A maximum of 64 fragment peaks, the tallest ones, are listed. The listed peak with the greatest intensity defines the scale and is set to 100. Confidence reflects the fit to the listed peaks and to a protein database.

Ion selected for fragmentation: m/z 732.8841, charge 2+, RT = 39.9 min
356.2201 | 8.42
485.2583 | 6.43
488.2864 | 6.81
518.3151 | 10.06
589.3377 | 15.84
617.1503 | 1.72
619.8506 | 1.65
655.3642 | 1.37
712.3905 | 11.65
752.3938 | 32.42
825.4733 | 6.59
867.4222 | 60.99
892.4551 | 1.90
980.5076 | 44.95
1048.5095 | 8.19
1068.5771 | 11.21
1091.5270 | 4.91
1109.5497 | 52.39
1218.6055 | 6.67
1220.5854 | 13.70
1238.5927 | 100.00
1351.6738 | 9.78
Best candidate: LLEELDYTLEAR
Match probability: 99%
Molecular formula: C65H105N15O23
Theoretical neutral mass: 1463.7508 Da
Mass error: +2.0 ppm
Matched intensity: 85%
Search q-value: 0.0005
Residues the ladder does not order: L9-R12
Fragment annotation: 1238.5927 y10+ | 867.4222 y7+ | 1109.5497 y9+ | 980.5076 y8+ | 752.3938 y6+ | 589.3377 y5+ | 1220.5854 y10-H2O+ | 1351.6738 y11+ | 356.2201 b3+ | 488.2864 y4+ | 485.2583 b4+ | 1091.5270 y9-H2O+

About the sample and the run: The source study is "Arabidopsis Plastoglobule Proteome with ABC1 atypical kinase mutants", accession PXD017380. Species of origin: Arabidopsis thaliana. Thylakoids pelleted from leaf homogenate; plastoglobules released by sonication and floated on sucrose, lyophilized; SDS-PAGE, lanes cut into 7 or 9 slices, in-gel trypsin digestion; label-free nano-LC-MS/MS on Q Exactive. Experimental condition: strain: Col-0; time: 2.5 weeks growth; medium: soil, 16 hour photoperiod. Proteolysis was carried out with trypsin. MS/MS acquired on Q Exactive.